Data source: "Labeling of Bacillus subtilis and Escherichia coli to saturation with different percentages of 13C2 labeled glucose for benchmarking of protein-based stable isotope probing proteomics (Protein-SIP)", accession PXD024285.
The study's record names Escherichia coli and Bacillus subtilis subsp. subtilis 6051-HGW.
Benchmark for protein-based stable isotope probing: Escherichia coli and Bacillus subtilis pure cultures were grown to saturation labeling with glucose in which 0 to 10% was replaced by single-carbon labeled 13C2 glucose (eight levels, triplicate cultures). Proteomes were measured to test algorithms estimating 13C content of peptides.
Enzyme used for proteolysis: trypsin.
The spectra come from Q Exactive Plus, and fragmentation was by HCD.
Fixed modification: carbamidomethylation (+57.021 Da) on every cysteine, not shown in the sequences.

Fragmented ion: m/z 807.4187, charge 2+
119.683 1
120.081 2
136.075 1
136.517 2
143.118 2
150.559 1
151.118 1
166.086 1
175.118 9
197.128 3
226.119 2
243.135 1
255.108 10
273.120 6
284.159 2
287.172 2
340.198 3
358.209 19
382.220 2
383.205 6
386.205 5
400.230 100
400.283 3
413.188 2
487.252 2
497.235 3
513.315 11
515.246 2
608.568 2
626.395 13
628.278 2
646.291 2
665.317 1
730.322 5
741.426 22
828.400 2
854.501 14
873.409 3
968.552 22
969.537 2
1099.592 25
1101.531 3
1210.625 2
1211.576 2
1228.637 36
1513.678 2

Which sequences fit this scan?
1. AGSGIEMNLDLIPQR [confident]

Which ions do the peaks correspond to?
y1 (175.118), PQ internal (226.119), IE internal (243.135), b4-H2O (255.108), b4 (273.120), a5 (358.209), y3-H2O (382.220), y3-NH3 (383.205), b5 (386.205), y3 (400.230), a6 (487.252), b6-H2O (497.235), y4 (513.315), b6 (515.246), y5 (626.395), b7-H2O (628.278), b7 (646.291), y6 (741.426), y7 (854.501), b9 (873.409), y8 (968.552), y9 (1099.592), b11 (1101.531), y10-H2O (1210.625), y10 (1228.637)

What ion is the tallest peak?
m/z 400.230 is due to y3, that is, the last 3 residues (PQR), charge 1+.

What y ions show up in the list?
y1, y3, y4, y5, y6, y7, y8, y9 and y10.

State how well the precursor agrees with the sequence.
The mass error is -0.9 ppm, as the calculated m/z is 807.4194.

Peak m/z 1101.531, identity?
For m/z 1101.531, the assignment is b11: the first 11 residues (AGSGIEMNLDL), charge 1+.